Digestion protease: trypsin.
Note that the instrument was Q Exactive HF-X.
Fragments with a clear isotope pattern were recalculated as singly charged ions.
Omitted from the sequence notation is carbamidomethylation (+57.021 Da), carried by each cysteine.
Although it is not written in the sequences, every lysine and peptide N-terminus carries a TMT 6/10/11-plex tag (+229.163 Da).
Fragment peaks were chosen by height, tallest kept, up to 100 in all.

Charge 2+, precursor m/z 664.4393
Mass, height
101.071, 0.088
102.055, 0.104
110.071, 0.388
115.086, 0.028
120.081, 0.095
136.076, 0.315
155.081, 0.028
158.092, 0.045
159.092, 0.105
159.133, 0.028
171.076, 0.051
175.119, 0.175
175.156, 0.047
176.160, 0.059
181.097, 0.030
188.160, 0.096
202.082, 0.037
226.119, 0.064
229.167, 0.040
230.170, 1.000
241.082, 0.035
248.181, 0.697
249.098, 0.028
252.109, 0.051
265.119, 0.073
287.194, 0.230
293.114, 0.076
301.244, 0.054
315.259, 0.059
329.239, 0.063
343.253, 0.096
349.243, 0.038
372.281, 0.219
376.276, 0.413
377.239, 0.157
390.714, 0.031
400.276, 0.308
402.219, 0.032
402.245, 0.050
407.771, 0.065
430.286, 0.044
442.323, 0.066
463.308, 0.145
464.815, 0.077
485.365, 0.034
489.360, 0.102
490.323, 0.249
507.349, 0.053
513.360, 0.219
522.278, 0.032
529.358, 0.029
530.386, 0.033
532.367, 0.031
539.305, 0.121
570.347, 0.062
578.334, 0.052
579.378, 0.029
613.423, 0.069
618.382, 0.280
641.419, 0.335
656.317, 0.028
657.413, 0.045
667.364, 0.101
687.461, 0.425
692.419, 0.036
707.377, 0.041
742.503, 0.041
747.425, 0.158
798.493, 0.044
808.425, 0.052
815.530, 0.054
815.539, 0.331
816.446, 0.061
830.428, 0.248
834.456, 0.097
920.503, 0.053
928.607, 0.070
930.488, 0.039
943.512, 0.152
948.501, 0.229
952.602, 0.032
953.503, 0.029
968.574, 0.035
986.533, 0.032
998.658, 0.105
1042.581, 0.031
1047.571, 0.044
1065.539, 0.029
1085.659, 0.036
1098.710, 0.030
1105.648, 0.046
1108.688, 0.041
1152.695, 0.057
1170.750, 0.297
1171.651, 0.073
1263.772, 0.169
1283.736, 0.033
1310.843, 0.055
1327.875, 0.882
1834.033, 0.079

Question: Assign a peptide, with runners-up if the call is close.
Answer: GILQPTLK
Est. probability: 0.99

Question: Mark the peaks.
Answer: immonium Q 101.071, tag ion 230.170, b1 287.194, a2 372.281, y1 376.276, b2 400.276, a3 485.365, y2 489.360, b3 513.360, a4 613.423, b4 641.419, y4 687.461, y5-NH3 798.493, y6 928.607, b7 952.602, precursor 1327.875

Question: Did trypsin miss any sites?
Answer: Missed cleavages: none.

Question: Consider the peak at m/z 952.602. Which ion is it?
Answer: Identity of m/z 952.602: b7 - the first 7 residues (GILQPTL), charge 1+.